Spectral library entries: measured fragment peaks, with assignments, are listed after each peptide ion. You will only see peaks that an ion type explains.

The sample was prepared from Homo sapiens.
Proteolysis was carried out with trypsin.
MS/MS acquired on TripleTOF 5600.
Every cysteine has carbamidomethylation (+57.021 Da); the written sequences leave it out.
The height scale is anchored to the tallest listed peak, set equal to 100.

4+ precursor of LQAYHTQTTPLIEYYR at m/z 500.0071
[
86.097		37 (Imm-L/I)
136.076		22 (Imm-Y)
175.117		15 (y1+)
242.154		12 (b2+)
243.136		7 (int IE)
296.158		6 (b3-NH3+)
313.188		6 (b3+)
321.160		11 (y2-NH3+)
338.186		17 (y2+)
463.228		6 (b8-H2O++)
513.756		13 (b9-H2O++)
522.756		9 (b9++)
562.272		8 (y13+++)
612.286		18 (y4-H2O+)
613.310		11 (b5+)
627.828		10 (b11++)
630.280		100 (y4+)
743.380		26 (y5+)
842.415		10 (b7+)
925.452		16 (b8-H2O+)
943.463		9 (b8+)
1026.509		19 (b9-H2O+)
1044.501		19 (b9+)
1254.654		9 (b11+)
]
Probability: 99%

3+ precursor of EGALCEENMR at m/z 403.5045
[
84.045		22 (Imm-E-H2O)
86.096		86 (Imm-L/I)
102.054		32 (a1+)
133.042		28 (Imm-C(cam))
175.119		53 (y1+)
258.103		22 (b3+)
306.158		62 (y2+)
353.183		14 (b4-H2O+)
371.193		16 (b4+)
410.661		15 (y6-H2O++)
420.202		97 (y3+)
531.235		56 (y4-H2O+)
532.215		16 (y4-NH3+)
549.251		100 (y4+)
642.260		32 (b6-H2O+)
660.262		28 (b6+)
660.289		27 (y5-H2O+)
678.280		56 (y5+)
]
Probability: 99%